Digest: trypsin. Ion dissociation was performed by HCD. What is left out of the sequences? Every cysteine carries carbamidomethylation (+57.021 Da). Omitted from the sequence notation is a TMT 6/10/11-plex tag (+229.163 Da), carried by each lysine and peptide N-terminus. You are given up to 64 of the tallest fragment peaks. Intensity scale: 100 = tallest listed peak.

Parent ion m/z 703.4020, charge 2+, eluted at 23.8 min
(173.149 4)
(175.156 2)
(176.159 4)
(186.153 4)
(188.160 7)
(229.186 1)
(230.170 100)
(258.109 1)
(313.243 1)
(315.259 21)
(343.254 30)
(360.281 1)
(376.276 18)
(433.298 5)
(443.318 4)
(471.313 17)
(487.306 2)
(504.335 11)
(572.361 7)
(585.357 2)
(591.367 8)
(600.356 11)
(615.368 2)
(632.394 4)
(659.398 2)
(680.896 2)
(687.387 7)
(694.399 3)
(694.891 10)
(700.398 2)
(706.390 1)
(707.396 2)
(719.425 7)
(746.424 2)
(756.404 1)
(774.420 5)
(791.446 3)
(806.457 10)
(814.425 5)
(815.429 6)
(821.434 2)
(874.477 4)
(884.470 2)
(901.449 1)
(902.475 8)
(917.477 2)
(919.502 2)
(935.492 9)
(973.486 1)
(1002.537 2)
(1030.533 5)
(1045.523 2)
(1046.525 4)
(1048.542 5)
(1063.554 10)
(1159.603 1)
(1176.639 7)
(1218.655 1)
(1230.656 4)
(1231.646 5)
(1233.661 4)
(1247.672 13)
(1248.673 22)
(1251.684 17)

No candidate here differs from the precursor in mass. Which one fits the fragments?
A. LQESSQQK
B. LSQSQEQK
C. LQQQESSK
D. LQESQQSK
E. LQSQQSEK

The answer is A.

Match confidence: 99%
Peak assignments: whole tag (230.170) | internal-QE (258.109) | a1 (315.259) | b1 (343.254) | y1 (376.276) | a2 (443.318) | b2 (471.313) | y2-NH3 (487.306) | y2 (504.335) | a3 (572.361) | b3 (600.356) | y3-NH3 (615.368) | y3 (632.394) | b4 (687.387) | prec-H2O++ (694.399) | prec-NH3++ (694.891) | y4 (719.425) | a5 (746.424) | b5-H2O (756.404) | b5 (774.420) | y5 (806.457) | b6-H2O (884.470) | b6 (902.475) | y6 (935.492) | a7 (1002.537) | b7 (1030.533) | y7-NH3 (1046.525) | y7 (1063.554)
Likely also present: LQNNDSAGK (2+), giving y2 (433.298) | b3 (585.357) | y4 (591.367) | y5 (706.390) | b5 (814.425)